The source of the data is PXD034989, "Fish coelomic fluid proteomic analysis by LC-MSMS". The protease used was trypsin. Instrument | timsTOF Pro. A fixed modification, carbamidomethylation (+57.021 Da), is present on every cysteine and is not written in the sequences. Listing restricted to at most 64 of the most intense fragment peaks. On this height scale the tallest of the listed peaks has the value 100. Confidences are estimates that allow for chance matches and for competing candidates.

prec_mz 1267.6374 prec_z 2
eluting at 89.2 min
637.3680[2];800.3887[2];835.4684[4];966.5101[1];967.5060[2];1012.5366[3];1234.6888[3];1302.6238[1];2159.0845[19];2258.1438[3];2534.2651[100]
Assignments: y5 = 637.3680, y7 +PT = 835.4684, y8 +M = 966.5101, y17 2+ = 967.5060, y19 +PQ = 2159.0845, y20 +V = 2258.1438, b7 = 800.3887, b9 +IV = 1012.5366, parent = 2534.2651
Peptide call: FEVPQAQIVCEPGIMPTTFITR, very likely, 90%
Chemical formula: C114H180N28O33S2
Precursor mass error: -4.2 ppm
Cleavages seen: 8 of 21
Source protein: Kininogen 1 (kng1, A0A8C9YWN3)
Residues the ladder does not order: F1-E2, P4-Q5, A6-Q7, I8-V9, C10-I14, P16-T17, T18-R22